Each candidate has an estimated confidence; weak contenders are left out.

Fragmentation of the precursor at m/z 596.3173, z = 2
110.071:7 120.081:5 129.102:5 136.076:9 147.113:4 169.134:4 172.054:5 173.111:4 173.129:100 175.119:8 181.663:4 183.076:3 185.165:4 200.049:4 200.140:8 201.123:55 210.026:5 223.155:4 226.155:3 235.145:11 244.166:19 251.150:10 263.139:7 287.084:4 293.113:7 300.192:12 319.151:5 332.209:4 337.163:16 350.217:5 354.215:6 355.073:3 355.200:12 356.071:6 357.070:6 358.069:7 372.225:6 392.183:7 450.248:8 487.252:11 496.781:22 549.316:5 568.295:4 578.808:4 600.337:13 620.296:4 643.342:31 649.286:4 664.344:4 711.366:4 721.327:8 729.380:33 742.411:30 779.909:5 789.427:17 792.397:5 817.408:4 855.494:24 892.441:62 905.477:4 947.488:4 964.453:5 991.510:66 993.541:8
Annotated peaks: 147.113 y1 +K, 244.166 y2 +P, 372.225 y3 +Q, 487.252 y4 +D, 600.337 y5 +L, 729.380 y6 +E, 892.441 y7 +Y, 991.510 y8 +V, 201.123 b2 +TV, 300.192 b3 +V, 129.102 y1-18, 226.155 y2-18, 354.215 y3-18, 355.200 y3-17, 711.366 y6-18, 173.129 a2, 235.145 int. VY-28, 263.139 int. VY, 293.113 int. YE, 392.183 int. VYE, 136.076 Y immonium
ID: TVVYELDQPK
Confidence: 65%
Close rivals: TVVYEIDQPK, 30%
Mass alone cannot separate the I and L versions.
Observed mass: 1190.620 Da
Looks chimeric with: AQHLVPELER/2 at m/z 596.33, with 175.119 y1, 337.163 b3, 450.248 b4, 549.316 b5, 643.342 y5, 742.411 y6, 855.494 y7

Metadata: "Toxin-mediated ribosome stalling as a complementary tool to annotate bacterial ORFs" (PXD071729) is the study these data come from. Organism of origin: Mycobacterium tuberculosis H37Rv. Protein digestion was performed with trypsin. The measurements were made on Orbitrap Eclipse.